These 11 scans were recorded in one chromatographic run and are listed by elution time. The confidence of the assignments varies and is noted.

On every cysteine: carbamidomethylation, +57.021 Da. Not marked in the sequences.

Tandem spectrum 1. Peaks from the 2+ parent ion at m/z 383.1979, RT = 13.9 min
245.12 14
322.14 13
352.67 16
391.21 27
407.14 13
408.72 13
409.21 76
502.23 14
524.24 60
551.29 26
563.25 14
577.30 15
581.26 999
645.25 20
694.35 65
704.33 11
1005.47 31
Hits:
1. AIGDFSR - confident, 99%
Ion assignments: y5+ (581.26), y3+ (409.21), y6+ (694.35), y4+ (524.24), y3-H2O+ (391.21), y5-H2O+ (563.25)

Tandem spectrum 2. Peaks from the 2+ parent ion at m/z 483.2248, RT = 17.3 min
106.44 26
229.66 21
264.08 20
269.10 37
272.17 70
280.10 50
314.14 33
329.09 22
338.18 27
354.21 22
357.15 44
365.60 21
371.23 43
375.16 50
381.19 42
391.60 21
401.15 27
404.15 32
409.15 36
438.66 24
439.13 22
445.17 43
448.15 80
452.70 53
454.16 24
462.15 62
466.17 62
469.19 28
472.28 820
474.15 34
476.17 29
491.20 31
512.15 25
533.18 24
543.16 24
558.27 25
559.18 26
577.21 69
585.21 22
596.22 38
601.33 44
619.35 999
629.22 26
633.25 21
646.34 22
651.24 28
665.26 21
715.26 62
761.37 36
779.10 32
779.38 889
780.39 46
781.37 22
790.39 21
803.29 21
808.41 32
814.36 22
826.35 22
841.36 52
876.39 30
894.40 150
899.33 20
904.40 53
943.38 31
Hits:
1. ADCFTVPR - confident, 99%
Ion assignments: y5+ (619.35), y6+ (779.38), y4+ (472.28), y7+ (894.40), y2+ (272.17), b5-H2O+ (577.21), y5-H2O+ (601.33), y3+ (371.23), y6-H2O++ (381.19), y6-H2O+ (761.37), y7-H2O+ (876.39), b3-H2O+ (329.09), y3-NH3+ (354.21)

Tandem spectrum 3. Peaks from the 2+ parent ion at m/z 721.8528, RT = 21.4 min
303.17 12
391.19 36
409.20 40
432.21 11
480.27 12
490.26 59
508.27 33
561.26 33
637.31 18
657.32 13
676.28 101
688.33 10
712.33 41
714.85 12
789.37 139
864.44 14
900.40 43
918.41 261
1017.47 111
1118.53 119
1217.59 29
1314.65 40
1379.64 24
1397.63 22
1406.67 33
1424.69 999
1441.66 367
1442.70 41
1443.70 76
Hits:
1. QPVTVELDEEGAR - confident, 99%
Ion assignments: y8+ (918.41), y7+ (789.37), y10+ (1118.53), y9+ (1017.47), y6+ (676.28), y8-H2O+ (900.40), parent+ (1442.70), y12+ (1314.65), b4-NH3+ (409.20), y5+ (561.26), b5-NH3+ (508.27), y11+ (1217.59), b6-NH3+ (637.31), b8-H2O+ (864.44), y3+ (303.17), y4+ (432.21)

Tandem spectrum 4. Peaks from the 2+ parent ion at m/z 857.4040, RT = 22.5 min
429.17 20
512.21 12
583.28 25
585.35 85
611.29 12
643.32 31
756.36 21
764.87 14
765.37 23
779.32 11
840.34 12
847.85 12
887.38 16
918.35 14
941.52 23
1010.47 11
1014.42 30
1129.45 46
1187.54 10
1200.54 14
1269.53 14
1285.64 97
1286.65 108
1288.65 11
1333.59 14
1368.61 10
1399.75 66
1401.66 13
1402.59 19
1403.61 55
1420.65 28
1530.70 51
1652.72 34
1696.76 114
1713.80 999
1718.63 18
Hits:
1. ANQDPSCLQDPEVIK - fairly confident, 85%
2. something else - doubtful, 15%
Ion assignments: parent+ (1713.80), y11+ iso1 (1286.65), y11+ (1285.64), y5+ (585.35), b10+ (1129.45), y11++ (643.32), b9+ (1014.42), y8+ (941.52), y13++ iso1 (765.37), y13-NH3++ (756.36), b4+ (429.17), y13++ (764.87)

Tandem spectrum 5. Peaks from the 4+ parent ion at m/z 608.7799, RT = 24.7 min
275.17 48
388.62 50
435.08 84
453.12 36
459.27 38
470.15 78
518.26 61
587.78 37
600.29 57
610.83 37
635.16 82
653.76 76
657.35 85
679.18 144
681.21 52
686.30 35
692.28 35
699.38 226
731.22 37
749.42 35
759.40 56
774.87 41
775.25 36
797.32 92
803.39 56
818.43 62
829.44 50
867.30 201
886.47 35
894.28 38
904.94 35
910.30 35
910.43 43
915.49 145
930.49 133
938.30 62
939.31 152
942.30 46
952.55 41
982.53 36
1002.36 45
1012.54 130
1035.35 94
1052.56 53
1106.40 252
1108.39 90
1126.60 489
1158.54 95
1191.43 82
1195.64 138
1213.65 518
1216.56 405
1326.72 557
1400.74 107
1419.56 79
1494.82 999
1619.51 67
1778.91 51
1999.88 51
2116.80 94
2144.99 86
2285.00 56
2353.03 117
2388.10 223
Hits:
1. TWHAEPYPAISPTRPELSAAGK + an iron(III) ion in place of three protons (+52.911 Da) (site open) - tentative, 40%
2. something else - tentative, 60%
Ion assignments: y15+ (1494.82), y13+ (1326.72), y12+ (1213.65), y11+ (1126.60), parent++ (1216.56), b9+ (1106.40), y14++ (699.38), y12-H2O+ (1195.64), y10-NH3+ (1012.54), b8+ (1035.35), y20+ (2144.99), y7-H2O+ (657.35), b11++ (653.76), b7+ (938.30), b17+ (1999.88), y16++ (829.44), y3+ (275.17), a7+ (910.30)

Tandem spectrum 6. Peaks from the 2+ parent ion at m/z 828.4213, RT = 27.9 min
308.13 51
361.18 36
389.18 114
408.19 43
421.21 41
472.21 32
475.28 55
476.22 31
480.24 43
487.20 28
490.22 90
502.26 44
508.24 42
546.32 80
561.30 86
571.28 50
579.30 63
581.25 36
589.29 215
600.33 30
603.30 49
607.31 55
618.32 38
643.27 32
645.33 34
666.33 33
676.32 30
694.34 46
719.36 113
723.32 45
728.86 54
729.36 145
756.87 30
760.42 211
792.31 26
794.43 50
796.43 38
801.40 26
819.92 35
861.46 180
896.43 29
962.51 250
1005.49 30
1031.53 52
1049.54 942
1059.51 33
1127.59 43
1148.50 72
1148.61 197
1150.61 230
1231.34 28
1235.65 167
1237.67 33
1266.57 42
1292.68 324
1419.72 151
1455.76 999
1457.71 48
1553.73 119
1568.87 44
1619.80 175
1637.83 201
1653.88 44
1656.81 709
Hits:
1. SIYGSVSTTDVANTIK - confident, 99%
Ion assignments: y10+ (1049.54), y13+ (1292.68), y9+ (962.51), b6-H2O+ (589.29), y7+ (760.42), y11+ (1148.61), y8+ (861.46), y12+ (1235.65), y14-H2O++ (719.36), b5-H2O+ (490.22), y5+ (546.32), y4+ (475.28), b6+ (607.31), y10-H2O+ (1031.53), int. YGS (308.13), b7+ (694.34), a5+ (480.24), b5+ (508.24), b4+ (421.21), y12++ (618.32), parent-NH3++ (819.92), b7-H2O+ (676.32), b9+ (896.43)

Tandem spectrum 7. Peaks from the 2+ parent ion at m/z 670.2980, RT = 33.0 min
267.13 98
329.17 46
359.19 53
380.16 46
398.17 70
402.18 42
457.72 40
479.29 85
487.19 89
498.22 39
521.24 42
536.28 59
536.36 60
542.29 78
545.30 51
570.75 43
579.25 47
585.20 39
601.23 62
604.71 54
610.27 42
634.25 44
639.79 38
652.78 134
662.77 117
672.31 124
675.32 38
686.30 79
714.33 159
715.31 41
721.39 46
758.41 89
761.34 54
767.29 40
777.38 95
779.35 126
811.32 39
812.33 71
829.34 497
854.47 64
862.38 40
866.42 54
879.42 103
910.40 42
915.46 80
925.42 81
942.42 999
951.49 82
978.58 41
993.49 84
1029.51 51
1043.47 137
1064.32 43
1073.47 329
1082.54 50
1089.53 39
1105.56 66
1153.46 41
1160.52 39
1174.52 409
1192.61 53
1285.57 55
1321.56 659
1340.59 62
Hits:
1. YEGHNIDIMTF - confident, 99%
Ion assignments: b8+ (942.42), b7+ (829.34), b10+ (1174.52), b9+ (1073.47), b6+ (714.33), y2+ (267.13), b4+ (487.19), b8-NH3+ (925.42), b7-NH3+ (812.33), y3+ (398.17), b5+ (601.23), b10-NH3++ (579.25), y3-H2O+ (380.16), b7-H2O+ (811.32)

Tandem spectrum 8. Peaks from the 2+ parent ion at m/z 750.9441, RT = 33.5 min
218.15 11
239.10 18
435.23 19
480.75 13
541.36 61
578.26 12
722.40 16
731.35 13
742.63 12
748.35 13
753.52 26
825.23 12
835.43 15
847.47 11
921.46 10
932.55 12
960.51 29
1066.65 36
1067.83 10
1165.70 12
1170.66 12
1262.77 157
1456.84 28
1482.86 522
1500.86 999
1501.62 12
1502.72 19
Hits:
1. HTPVPTDLVPILAK - fairly confident, 90%
Ion assignments: parent+ (1500.86), y12+ (1262.77), y5+ (541.36), y10+ (1066.65), b9+ (960.51), y7+ (753.52), b4+ (435.23), b7+ (748.35), b11+ (1170.66), y11+ (1165.70), y2+ (218.15)

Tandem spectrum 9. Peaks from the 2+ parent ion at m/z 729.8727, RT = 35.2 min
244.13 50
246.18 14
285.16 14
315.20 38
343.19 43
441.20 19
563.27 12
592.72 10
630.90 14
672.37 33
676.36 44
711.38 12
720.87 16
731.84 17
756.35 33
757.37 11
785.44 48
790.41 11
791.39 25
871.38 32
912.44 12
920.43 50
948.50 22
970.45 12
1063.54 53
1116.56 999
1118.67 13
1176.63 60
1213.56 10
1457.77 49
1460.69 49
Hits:
1. SVGVPVEDLMADVK - fairly confident, 90%
Ion assignments: y10+ (1116.56), y8+ (920.43), b3+ (244.13), y6+ (676.36), b4+ (343.19), a4+ (315.20), y7+ (791.39), int. PVED (441.20), parent-H2O++ (720.87), b12+ (1213.56)

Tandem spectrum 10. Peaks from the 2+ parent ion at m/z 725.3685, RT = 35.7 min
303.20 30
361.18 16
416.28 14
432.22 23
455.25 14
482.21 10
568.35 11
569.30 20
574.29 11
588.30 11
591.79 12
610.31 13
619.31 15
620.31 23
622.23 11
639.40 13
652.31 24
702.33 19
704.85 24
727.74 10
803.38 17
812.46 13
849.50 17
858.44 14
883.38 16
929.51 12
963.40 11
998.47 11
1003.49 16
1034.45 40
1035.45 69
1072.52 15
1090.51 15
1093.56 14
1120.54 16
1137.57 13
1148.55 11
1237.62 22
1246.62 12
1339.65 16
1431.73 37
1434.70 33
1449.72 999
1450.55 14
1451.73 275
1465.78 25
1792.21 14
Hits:
1. NVVAAIAGVDAIVGK, carrying an iron(III) ion in place of three protons (+52.911 Da) at an undetermined site - tentative, 40%
2. something else - tentative, 60%
Ion assignments: parent+ (1449.72), b11+ (1034.45), y3+ (303.20), b5+ (455.25), y4+ (416.28), y12+ (1137.57), b7+ (639.40), b13+ (1246.62), b6+ (568.35), b10+ (963.40)

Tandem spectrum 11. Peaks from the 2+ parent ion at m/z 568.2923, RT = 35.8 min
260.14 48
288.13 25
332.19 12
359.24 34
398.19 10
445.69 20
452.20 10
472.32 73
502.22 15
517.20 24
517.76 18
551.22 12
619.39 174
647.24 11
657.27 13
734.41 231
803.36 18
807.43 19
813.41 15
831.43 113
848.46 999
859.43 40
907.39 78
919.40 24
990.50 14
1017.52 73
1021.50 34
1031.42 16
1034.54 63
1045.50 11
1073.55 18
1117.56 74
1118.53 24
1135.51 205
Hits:
1. TWNDFLALR - confident, 99%
Ion assignments: y7+ (848.46), y6+ (734.41), y5+ (619.39), y7-NH3+ (831.43), y4+ (472.32), y8-NH3+ (1017.52), y8+ (1034.54), a2+ (260.14), y3+ (359.24), b2+ (288.13), b4+ (517.20), b5-NH3+ (647.24)

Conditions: Origin (species): Periconia digitata. Recorded for this sample: strain: Y3 (CNCM I-4278); material: mycelium. Cleaved with trypsin. The mass spectrometer used for acquisition was timsTOF Pro.